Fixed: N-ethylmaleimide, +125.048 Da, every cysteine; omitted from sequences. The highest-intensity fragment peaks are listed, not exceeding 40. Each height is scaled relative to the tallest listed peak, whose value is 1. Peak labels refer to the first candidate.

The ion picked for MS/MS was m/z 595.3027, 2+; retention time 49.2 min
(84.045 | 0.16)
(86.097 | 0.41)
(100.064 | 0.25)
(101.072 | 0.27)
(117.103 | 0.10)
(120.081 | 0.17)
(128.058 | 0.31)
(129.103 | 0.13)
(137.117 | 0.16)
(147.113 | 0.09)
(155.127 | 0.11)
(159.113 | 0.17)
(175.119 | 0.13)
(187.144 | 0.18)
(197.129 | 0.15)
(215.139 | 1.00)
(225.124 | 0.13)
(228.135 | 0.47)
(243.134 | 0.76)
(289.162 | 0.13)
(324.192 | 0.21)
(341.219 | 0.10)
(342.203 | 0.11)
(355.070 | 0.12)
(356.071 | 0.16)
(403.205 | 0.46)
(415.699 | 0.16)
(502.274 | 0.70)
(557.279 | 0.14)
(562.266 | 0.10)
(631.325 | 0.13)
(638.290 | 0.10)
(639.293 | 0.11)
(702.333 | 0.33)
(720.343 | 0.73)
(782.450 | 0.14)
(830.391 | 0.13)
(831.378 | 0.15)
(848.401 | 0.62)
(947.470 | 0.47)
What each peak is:
Imm-E-H2O	84.045
Imm-L/I	86.097
Imm-Q	101.072
y1	175.119
a2	215.139
b2-H2O	225.124
int(VQ)	228.135
b2	243.134
y2	289.162
b3-H2O	324.192
int(IVQ)	341.219
b3	342.203
y3	403.205
y4	502.274
y5	720.343
y6-NH3	831.378
y6	848.401
y7	947.470
Best candidate: EIVQW[Dioxidation]VNNR
Assignment confidence: 0.90
Modifications: dioxidation on W5; Monoisotopic mass: 1188.5887 Da; Mass error: +1.8 ppm; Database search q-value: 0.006; Neutral mass: 1188.591 Da; Stretches of unproven order: E1-I2

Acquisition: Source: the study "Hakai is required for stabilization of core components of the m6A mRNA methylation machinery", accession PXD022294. Organism(s): Drosophila melanogaster. Sample conditions: strain: S2R+; material: cells; silac mix: Hakai knockdown (heavy) vs lacZ control knockdown (light), forward. Cleaved with trypsin. Mass spectrometer: Q Exactive Plus. Fragmentation method: HCD.